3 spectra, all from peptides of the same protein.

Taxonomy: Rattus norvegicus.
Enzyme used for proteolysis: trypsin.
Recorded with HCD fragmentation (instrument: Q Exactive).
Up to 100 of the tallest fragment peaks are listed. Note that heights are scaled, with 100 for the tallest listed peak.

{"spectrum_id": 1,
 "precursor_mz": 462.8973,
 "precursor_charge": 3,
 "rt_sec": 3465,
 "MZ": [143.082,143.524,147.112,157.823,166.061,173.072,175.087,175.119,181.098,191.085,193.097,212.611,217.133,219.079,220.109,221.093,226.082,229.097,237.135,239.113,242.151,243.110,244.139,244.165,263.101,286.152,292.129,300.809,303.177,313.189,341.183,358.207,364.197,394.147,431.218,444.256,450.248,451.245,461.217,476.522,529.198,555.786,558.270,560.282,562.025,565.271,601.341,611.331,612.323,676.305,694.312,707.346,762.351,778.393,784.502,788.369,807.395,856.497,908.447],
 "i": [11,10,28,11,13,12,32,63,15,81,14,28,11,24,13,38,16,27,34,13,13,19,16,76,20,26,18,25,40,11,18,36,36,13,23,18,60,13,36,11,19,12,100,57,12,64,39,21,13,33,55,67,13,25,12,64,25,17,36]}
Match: NQVHTLEDFQR
Certainty: 99%
Assigned peaks:
175.119 y1 +R
303.177 y2 +Q
450.248 y3 +F
565.271 y4 +D
694.312 y5 +E
807.395 y6 +L
908.447 y7 +T
243.110 b2 +NQ
286.152 y2-NH3
676.305 y5-H2O
226.082 b2-NH3
461.217 b4-H2O

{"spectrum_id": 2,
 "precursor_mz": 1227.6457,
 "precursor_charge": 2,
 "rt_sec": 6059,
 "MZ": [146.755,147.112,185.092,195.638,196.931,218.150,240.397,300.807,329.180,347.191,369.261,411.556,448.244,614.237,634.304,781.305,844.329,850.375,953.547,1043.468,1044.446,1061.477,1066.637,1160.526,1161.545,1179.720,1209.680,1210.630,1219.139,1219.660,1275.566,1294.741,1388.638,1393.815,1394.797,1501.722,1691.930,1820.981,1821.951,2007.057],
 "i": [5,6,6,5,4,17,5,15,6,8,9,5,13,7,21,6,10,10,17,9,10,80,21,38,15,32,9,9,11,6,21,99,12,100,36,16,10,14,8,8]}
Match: RLVGQGATAVLLDVPNSEGETEAK
Certainty: 99%
Assigned peaks:
147.112 y1 +K
218.150 y2 +A
347.191 y3 +E
448.244 y4 +T
634.304 y6 +GE
850.375 y8 +SE
1061.477 y10 +PN
1160.526 y11 +V
1275.566 y12 +D
1388.638 y13 +L
1501.722 y14 +L
369.261 b3 +RLV
953.547 b10
1066.637 b11 +L
1179.720 b12 +L
1294.741 b13 +D
1393.815 b14 +V
1691.930 b17 +PNS
1820.981 b18 +E
2007.057 b20 +GE
329.180 y3-H2O
1043.468 y10-H2O
1044.446 y10-NH3
1219.139 precursor-NH3 2+
614.237 int PNSEGE

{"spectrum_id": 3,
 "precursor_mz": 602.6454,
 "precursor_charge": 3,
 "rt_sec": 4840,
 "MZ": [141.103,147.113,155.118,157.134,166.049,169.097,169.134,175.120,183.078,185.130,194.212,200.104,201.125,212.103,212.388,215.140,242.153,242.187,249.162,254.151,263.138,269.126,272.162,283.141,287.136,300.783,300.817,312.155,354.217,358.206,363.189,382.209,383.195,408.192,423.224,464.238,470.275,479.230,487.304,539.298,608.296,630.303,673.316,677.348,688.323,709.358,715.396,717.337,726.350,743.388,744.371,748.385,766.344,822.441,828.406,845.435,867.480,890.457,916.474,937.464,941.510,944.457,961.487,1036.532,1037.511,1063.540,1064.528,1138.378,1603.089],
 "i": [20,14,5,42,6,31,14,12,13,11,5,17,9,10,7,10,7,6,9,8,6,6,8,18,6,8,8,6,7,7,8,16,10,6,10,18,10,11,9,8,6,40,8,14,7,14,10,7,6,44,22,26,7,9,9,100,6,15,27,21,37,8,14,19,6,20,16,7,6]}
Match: KLGGNC(cam)IFAPANVTSEK
Certainty: 99%
Assigned peaks:
147.113 y1 +K
363.189 y3 +SE
464.238 y4 +T
677.348 y6 +NV
748.385 y7 +A
845.435 y8 +P
423.224 y8 2+
916.474 y9 +A
1063.540 y10 +F
242.187 b2 +KL
470.275 b5 +GGN
630.303 b6 +C(cam)
743.388 b7 +I
890.457 b8 +F
961.487 b9 +A
828.406 y8-NH3
717.337 y13-NH3 2+
141.103 b3-H2O 2+
715.396 a7
201.125 int VT
283.141 int PAN
382.209 int PANV
Another precursor seems to contribute: APVDITGQFEK [z=2] - b2 169.097, b4 383.195, y7 822.441, y8 937.464, y9 1036.532

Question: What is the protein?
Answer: 3-hydroxyacyl-CoA dehydrogenase type-2 (Hsd17b10, O70351).

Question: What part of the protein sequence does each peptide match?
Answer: RLVGQGATAVLLDVPNSEGETEAK (29-52), KLGGNCIFAPANVTSEK (53-69), NQVHTLEDFQR (106-116).

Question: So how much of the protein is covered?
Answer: A total of 52 of 261 residues (20%).